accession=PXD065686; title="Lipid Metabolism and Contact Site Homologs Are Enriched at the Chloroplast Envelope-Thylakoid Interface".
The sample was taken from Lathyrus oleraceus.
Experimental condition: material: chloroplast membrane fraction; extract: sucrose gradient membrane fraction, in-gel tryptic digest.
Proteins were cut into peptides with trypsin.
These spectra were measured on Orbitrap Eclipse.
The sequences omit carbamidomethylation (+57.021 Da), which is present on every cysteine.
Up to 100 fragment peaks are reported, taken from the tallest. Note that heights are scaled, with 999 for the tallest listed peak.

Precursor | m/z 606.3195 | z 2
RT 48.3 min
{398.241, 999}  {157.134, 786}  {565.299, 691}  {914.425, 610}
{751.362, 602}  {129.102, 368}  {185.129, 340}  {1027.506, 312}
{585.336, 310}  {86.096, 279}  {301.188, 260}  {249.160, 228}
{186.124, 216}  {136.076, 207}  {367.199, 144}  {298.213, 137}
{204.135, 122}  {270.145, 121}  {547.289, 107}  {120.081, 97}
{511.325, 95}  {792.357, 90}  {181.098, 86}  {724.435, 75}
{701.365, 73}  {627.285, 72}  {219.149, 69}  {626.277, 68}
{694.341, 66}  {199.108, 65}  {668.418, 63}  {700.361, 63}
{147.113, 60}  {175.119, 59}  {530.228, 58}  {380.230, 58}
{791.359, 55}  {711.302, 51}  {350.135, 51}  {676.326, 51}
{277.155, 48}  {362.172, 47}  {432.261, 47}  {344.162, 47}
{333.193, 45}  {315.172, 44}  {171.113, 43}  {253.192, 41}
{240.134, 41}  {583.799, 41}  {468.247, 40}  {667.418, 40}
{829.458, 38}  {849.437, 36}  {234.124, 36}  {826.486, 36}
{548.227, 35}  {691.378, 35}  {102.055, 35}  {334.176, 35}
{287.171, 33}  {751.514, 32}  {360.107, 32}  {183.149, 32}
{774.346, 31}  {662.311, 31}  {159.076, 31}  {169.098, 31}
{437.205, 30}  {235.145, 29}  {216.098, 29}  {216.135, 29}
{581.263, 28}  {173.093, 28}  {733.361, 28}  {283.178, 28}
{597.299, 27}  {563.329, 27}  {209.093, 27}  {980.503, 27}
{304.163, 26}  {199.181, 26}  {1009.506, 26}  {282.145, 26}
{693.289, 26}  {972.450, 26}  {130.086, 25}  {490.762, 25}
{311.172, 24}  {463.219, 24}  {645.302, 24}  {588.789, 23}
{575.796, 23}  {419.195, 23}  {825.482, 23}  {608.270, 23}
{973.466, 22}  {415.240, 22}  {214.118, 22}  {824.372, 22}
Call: AILYGEPTYGK (almost certain)
Mods: none
Molecular formula: C57H86N12O17
Calculated mass: 1210.6234 Da
Precursor error: +0.9 ppm
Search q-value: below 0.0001
Protein: C-terminal processing peptidase (KIW84_063777, A0A9D4WAS5)
Location: 443-453
Organism: Pisum sativum
Identified fragments: [(86.096, "Imm-L/I"), (102.055, "Imm-E"), (129.102, "y1-H2O"), (130.086, "y1-NH3"), (136.076, "Imm-Y"), (147.113, "y1"), (157.134, "a2"), (171.113, "int PT-CO"), (181.098, "int PT-H2O"), (185.129, "b2"), (199.108, "int PT"), (204.135, "y2"), (249.160, "int LY-CO"), (277.155, "int LY"), (298.213, "b3"), (334.176, "int LYG"), (344.162, "int PTY-H2O"), (350.135, "int YGE"), (362.172, "int PTY"), (367.199, "y3"), (419.195, "int PTYG"), (463.219, "int LYGE"), (468.247, "y4"), (547.289, "y5-H2O"), (565.299, "y5"), (676.326, "y6-H2O"), (694.341, "y6"), (751.362, "y7"), (914.425, "y8"), (1009.506, "y9-H2O"), (1027.506, "y9")]
Looks chimeric with: GKFVDDEPTTGGVIPPGK (3+), giving b2 186.124, y3 301.188, b3 333.193, y4 398.241, b4 432.261, y5 511.325, b6 662.311, y7 667.418, y8 724.435, b7 791.359, y9 825.482